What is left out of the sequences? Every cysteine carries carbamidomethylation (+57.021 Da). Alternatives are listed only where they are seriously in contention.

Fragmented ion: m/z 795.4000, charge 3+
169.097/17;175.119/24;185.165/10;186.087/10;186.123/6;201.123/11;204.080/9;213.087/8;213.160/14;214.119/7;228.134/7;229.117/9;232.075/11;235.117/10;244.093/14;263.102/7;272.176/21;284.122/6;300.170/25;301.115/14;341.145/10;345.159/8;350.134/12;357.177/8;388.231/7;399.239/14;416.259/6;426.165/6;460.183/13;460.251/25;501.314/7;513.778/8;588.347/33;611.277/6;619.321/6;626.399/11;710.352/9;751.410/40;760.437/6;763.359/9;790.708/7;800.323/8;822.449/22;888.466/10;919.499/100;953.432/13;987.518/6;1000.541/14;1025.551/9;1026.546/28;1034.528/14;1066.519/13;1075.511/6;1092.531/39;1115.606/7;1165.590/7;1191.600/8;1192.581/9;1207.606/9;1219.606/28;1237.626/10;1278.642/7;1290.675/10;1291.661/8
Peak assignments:
mz,ion
175.119,y1
388.231,y3
501.314,y4
588.347,y5
751.410,y6
822.449,y7
919.499,y8
460.251,y8 2+
1034.528,y9
1219.606,y12
186.123,b2
611.277,b5
710.352,b6
953.432,b8
1066.519,b9
1165.590,b10
169.097,b2-NH3
284.122,b3-NH3
185.165,int LV-CO
186.087,int GGA
201.123,int SI
213.087,int DP
213.160,int LV
214.119,int NV
228.134,int VQ
229.117,int DL
244.093,int QD
301.115,int GGAD
341.145,int GADP
357.177,int QDL
426.165,int DYF
Putative IDs: {"GKDYFVQDLVGGADPAYSINVR": "firm, 99%"}
Chemical formula: C107H162N28O34
Theoretical neutral mass: 2383.1808 Da
Mass error: -1.1 ppm
Intensity explained: 57%
Cleavages seen: 14 of 21
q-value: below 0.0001
Taxon: Ruegeria pomeroyi
Stretches of unproven order: G1-K2, D3-F5, Q7-D8, G11-A13, N20-V21

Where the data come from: Species in the dataset: Alteromonas macleodii and Ruegeria pomeroyi DSS-3. Experimental condition: strain: DSS-3; material: cells; medium: glucose + acetate. The proteins were cleaved with trypsin. Data were collected on Orbitrap Fusion.